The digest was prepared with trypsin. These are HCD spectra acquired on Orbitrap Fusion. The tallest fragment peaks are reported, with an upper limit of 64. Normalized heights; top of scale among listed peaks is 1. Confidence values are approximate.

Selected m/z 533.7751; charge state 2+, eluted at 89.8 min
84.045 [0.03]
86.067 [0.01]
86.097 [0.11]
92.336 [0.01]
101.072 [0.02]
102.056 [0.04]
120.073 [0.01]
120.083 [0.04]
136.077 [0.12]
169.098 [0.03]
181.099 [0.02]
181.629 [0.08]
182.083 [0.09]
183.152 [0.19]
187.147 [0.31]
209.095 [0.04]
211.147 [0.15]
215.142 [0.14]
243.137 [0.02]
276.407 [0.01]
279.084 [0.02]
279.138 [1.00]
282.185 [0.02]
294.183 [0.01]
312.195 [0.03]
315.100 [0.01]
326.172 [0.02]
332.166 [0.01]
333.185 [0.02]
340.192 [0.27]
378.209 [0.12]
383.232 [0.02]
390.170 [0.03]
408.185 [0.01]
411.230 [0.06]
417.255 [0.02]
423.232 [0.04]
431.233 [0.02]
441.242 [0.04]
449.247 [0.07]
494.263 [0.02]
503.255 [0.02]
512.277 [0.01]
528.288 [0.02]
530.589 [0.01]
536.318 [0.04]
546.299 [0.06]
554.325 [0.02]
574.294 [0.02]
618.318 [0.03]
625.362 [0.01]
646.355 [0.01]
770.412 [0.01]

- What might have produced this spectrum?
  TLYAPIEPY (almost certain, 99%)

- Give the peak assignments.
  immonium E-H2O 84.045 | immonium L/I 86.097 | immonium E 102.056 | immonium Y 136.077 | internal-AP 169.098 | y1 182.083 | internal-PI-CO 183.152 | a2 187.147 | internal-PI 211.147 | b2 215.142 | internal-IE 243.137 | y2 279.138 | internal-API 282.185 | internal-YAP 332.166 | internal-PIE 340.192 | b3 378.209 | y3-H2O 390.170 | y3 408.185 | internal-APIE 411.230 | b4-H2O 431.233 | b4 449.247 | y4-H2O 503.255 | b5-H2O 528.288 | b5 546.299 | y5 618.318 | b7-H2O 770.412

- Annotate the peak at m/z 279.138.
  The m/z 279.138 peak is y2, meaning the last 2 residues (PY), charge 1+.

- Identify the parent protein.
  Proline iminopeptidase (PIP, P93732), residues 65 to 73; number of other genes with the same peptide: 4.